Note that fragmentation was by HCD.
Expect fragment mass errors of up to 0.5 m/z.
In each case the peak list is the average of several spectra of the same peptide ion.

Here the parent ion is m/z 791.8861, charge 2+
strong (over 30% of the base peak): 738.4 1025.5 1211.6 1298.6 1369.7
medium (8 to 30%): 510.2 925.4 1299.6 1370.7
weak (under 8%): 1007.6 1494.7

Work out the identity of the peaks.
y4	510.2
y6 +LD	738.4
y8 +TW	1025.5
y9 +W	1211.6
y10 +S	1298.6
y11 +A	1369.7
y8-18	1007.6
y10 13C	1299.6
y11 13C	1370.7

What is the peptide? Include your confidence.
#1 VNASWTWLDATYR [99%]

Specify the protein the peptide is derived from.
Pyrroloquinoline quinone transporter (pqqU, P76115), residues 564 to 576.

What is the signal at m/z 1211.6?
m/z 1211.6 is y9: the last 9 residues (WTWLDATYR), charge 1+.

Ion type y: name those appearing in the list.
y4, y6, y8, y9, y10 and y11.